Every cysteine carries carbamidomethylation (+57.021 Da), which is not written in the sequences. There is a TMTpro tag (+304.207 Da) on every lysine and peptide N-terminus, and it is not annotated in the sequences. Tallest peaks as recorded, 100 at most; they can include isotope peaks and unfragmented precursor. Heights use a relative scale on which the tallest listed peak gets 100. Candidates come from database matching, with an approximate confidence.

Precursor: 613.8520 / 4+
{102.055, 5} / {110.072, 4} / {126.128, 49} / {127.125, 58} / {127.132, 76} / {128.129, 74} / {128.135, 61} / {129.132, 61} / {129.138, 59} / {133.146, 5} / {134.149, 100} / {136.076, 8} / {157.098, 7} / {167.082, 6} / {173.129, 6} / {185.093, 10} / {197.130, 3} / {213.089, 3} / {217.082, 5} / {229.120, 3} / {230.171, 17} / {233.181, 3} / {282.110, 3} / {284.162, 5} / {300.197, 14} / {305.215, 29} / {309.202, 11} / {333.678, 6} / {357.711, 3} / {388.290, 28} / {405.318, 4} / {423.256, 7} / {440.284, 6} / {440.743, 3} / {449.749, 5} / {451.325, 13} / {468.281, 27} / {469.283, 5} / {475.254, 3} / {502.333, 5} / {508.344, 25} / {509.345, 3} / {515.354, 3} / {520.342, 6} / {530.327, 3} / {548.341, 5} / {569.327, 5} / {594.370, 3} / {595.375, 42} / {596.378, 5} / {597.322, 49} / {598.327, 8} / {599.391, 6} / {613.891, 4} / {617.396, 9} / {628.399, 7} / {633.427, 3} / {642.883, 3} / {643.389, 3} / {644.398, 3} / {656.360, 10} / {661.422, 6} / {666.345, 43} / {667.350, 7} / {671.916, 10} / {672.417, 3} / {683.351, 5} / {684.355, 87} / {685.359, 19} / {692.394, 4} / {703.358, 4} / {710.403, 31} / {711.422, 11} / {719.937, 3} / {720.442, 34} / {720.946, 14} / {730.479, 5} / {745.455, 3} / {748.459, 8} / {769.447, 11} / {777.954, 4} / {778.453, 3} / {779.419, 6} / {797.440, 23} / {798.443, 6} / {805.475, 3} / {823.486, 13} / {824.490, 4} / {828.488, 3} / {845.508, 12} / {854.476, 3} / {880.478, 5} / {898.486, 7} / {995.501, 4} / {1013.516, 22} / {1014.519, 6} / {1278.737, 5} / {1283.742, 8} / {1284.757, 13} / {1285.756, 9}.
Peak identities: 451.325 (y1 +K); 508.344 (y2 +G); 595.375 (y3 +S); 710.403 (y4 +D); 823.486 (y5 +L); 628.399 (y6++ +K); 671.916 (y7++ +S); 720.442 (y8++ +P); 777.954 (y9++ +D); 468.281 (b1 +Y); 597.322 (b2 +E); 684.355 (b3 +S); 797.440 (b4 +L); 898.486 (b5 +T); 1013.516 (b6 +D); 692.394 (y4-H2O); 805.475 (y5-H2O); 769.447 (y9-NH3++); 666.345 (b3-H2O); 880.478 (b5-H2O); 995.501 (b6-H2O); 440.284 (a1); 569.327 (a2); 656.360 (a3); 157.098 (int(PS-CO)); 167.082 (int(PS-H2O)); 185.093 (int(PS)); 213.089 (int(DP)); 217.082 (int(ES)); 229.120 (int(LD)); 502.333 (int(SK-H2O)); 520.342 (int(SK)); 599.391 (int(PSK-H2O)); 617.396 (int(PSK)); 633.427 (int(SKL)); 661.422 (int(KLD)); 730.479 (int(PSKL)); 748.459 (int(SKLD)); 845.508 (int(PSKLD)); 102.055 (imm E); 136.076 (imm Y); 305.215 (intact tag); 126.128 (reporter); 127.125 (reporter); 127.132 (reporter); 128.129 (reporter); 128.135 (reporter); 129.132 (reporter); 129.138 (reporter); 133.146 (reporter); 134.149 (reporter); 469.283 (b1 isotope); 509.345 (y2 isotope); 596.378 (y3 isotope); 598.327 (b2 isotope); 667.350 (b3-H2O isotope); 672.417 (y7++ isotope); 685.359 (b3 isotope); 720.946 (y8++ isotope); 778.453 (y9++ isotope); 798.443 (b4 isotope); 824.490 (y5 isotope); 1014.519 (b6 isotope)
Likeliest peptide: YESLTDPSKLDSGK (99%)
Chemical formula: C90[13C]21H181N19[15N]6O35 | Error: +4.5 ppm | Matched intensity: 85%

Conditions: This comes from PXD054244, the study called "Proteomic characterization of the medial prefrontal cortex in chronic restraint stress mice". The sample is from Mus musculus. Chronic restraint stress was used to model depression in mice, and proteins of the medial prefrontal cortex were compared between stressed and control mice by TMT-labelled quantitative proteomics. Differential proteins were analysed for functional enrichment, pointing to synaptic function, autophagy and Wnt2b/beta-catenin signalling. Proteins were subjected to digestion with trypsin. Mass spectrometer: Orbitrap Fusion Lumos.